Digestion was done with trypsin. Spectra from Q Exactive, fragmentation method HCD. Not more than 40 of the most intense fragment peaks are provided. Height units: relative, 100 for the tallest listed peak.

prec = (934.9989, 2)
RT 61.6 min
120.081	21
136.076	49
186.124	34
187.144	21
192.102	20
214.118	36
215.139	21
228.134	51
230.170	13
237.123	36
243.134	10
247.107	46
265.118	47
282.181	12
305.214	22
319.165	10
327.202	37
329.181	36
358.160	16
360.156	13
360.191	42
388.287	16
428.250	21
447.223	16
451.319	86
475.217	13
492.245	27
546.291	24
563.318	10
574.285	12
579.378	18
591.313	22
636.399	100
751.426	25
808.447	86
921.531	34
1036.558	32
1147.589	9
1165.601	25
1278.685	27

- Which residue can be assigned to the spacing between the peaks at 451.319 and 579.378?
  Taking the difference yields 128.059, in agreement with glutamine (Q), residue mass 128.059.

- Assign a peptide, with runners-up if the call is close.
  YTLNVLEDLGDGQK(+304.21) (99%)

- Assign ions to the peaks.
  - 636.40: y3
- 451.32: y1
- 808.45: y5
- 228.13: internal LN
- 136.08: imm Y
- 265.12: b2
- 247.11: b2-H2O
- 360.19: b3-H2O
- 327.20: internal LNV
- 214.12: internal NV
- 237.12: a2
- 329.18: internal TLN
- 921.53: y6
- 186.12: internal NV-CO
- 1036.56: y7
- 492.25: b4
- 1278.69: y9
- 751.43: y4
- 1165.60: y8
- 591.31: b5
- 305.21: intact tag
- 428.25: internal TLNV
- 215.14: internal TL
- 187.14: internal TL-CO
- 579.38: y2
- 358.16: internal LED
- 475.22: b4-NH3
- 574.29: b5-NH3
- 563.32: a5
- 243.13: internal LE
- 1147.59: y8-H2O

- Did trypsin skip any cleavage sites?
  None.

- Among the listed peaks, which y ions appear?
  y1, y2, y3, y4, y5, y6, y7, y8 and y9.

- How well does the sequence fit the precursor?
  -1.0 ppm, based on a calculated m/z of 934.9999.